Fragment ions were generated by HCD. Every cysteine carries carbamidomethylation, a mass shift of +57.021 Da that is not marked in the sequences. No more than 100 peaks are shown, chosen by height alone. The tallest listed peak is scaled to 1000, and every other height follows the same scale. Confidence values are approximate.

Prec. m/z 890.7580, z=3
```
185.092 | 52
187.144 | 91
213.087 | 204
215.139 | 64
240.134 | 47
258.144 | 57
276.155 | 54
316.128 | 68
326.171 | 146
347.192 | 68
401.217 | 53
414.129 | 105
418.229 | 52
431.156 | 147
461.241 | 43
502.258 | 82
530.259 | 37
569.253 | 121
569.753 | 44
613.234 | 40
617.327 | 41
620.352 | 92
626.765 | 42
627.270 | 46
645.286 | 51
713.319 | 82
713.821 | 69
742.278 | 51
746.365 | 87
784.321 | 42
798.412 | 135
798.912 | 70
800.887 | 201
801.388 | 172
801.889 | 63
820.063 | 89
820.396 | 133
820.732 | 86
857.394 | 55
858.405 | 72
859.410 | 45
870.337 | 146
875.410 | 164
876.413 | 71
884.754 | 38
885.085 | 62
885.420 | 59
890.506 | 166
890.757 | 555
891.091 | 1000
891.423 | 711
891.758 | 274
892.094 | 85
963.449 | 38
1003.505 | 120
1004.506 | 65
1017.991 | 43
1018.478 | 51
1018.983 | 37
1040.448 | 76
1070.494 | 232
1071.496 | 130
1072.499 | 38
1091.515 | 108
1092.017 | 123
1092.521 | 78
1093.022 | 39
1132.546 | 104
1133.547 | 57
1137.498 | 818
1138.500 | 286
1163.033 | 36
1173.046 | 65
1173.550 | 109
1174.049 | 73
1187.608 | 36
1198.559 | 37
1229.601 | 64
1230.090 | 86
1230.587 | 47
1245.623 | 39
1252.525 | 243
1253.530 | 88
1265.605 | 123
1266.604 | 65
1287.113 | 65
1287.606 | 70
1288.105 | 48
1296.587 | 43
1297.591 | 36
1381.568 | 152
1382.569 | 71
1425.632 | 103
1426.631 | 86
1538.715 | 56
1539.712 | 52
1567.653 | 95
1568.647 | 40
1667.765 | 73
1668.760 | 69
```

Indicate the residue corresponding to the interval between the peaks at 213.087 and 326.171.
gap=113.084; residue=leucine or isoleucine (L/I); residue mass=113.084

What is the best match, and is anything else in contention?
PDLYFYRDPEEIEKEEQAAAEK
Estimated confidence: almost certain, 99%
Lower-ranked matches: none found

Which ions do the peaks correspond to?
- 276.16: y(2)
- 347.19: y(3)
- 418.23: y(4)
- 617.33: y(6)
- 746.37: y(7)
- 875.41: y(8)
- 1003.51: y(9)
- 502.26: y(9)(2+)
- 1132.55: y(10)
- 1245.62: y(11)
- 800.89: y(14)(2+)
- 858.41: y(15)(2+)
- 1017.99: y(17)(2+)
- 1173.05: y(19)(2+)
- 1229.60: y(20)(2+)
- 820.06: y(20)(3+)
- 1287.11: y(21)(2+)
- 213.09: b(2)
- 326.17: b(3)
- 1070.49: b(8)
- 1296.59: b(10)
- 1425.63: b(11)
- 713.32: b(11)(2+)
- 1538.72: b(12)
- 1667.77: b(13)
- 1091.52: b(17)(2+)
- 258.14: y(2)-18
- 857.39: y(8)-18
- 1018.48: b(16)-18(2+)
- 185.09: a(2)
- 884.75: precursor-18(3+)
- 890.76: precursor(3+)
- 713.82: b(11)(2+) iso1
- 801.39: y(14)(2+) iso1
- 801.89: y(14)(2+) iso2
- 820.40: y(20)(3+) iso1
- 820.73: y(20)(3+) iso2
- 876.41: y(8) iso1
- 885.09: precursor-18(3+) iso1
- 885.42: precursor-18(3+) iso2
- 891.09: precursor(3+) iso1
- 891.42: precursor(3+) iso2
- 891.76: precursor(3+) iso3
- 1004.51: y(9) iso1
- 1018.98: b(16)-18(2+) iso1
- 1071.50: b(8) iso1
- 1072.50: b(8) iso2
- 1092.02: b(17)(2+) iso1
- 1092.52: b(17)(2+) iso2
- 1093.02: b(17)(2+) iso3
- 1133.55: y(10) iso1
- 1173.55: y(19)(2+) iso1
- 1174.05: y(19)(2+) iso2
- 1287.61: y(21)(2+) iso1
- 1288.11: y(21)(2+) iso2
- 1297.59: b(10) iso1
- 1426.63: b(11) iso1
- 1539.71: b(12) iso1
- 1668.76: b(13) iso1